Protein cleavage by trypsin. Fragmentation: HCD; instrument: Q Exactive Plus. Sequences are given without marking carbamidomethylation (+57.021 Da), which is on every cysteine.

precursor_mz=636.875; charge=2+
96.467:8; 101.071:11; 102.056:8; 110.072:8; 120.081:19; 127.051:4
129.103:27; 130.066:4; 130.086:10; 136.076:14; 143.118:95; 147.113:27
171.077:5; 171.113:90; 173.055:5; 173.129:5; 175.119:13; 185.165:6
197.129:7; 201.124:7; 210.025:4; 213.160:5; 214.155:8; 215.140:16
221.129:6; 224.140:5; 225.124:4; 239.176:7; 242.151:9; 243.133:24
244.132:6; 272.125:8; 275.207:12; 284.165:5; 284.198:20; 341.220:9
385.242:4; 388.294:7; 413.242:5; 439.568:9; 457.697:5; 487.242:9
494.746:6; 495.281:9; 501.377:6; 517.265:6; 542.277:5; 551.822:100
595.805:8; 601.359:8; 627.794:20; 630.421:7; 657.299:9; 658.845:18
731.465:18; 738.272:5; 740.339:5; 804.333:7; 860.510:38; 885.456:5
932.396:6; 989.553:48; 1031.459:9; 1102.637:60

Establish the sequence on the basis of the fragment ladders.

The precursor sits at m/z 636.875 with charge 2+, so the neutral mass is 1271.735 Da.

Stepping through the y ions from the C-terminus, beginning from water plus a proton (19.018):
y1 147.113: +128.095 = K
y2 275.207: +128.094 = K
y3 388.294: +113.087 = L/I
y4 501.377: +113.083 = L/I
y5 630.421: +129.044 = E
y6 731.465: +101.044 = T
y7 860.510: +129.045 = E
y8 989.553: +129.043 = E
y9 1102.637: +113.084 = L/I
Subtracting the last y ion from MH+: 170.11 = perhaps A + V, or G + L/I (order unknown)

The b ladder begins at 1.007 (a proton) and is read from the N-terminus:
b2 171.113: +170.106 = perhaps A + V, or G + L/I (order unknown)
b3 284.198: +113.085 = L/I
b4 413.242: +129.044 = E
b5 542.277: +129.035 = E
b(n) 885.456: +343.179 = unidentified residues
The gap from the last b ion to the whole peptide (MH+, less water) is 369.28, which corresponds to unidentified residues

Result: [170.106]LEETELLKK, incomplete where a mass is shown. L is written for L/I.

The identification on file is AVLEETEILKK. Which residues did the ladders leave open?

170.106 Da is AV, whose residues add up to 170.106.
The peptide's calculated mass is 1271.734 Da.

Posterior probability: 99%
Fragment ions: E immonium (102.056), y1-H2O+ (129.103), y1-NH3+ (130.086), a2+ (143.118), y1+ (147.113), b2+ (171.113), int VL-CO (185.165), int VL (213.160), int LE-CO (215.140), int LE-H2O (225.124), int LE (243.133), y2+ (275.207), b3+ (284.198), a4+ (385.242), y3+ (388.294), b4+ (413.242), y8++ (495.281), y4+ (501.377), b5+ (542.277), y9++ (551.822), y10++ (601.359), y5+ (630.421), y6+ (731.465), y7+ (860.510), b8+ (885.456), y8+ (989.553), y9+ (1102.637)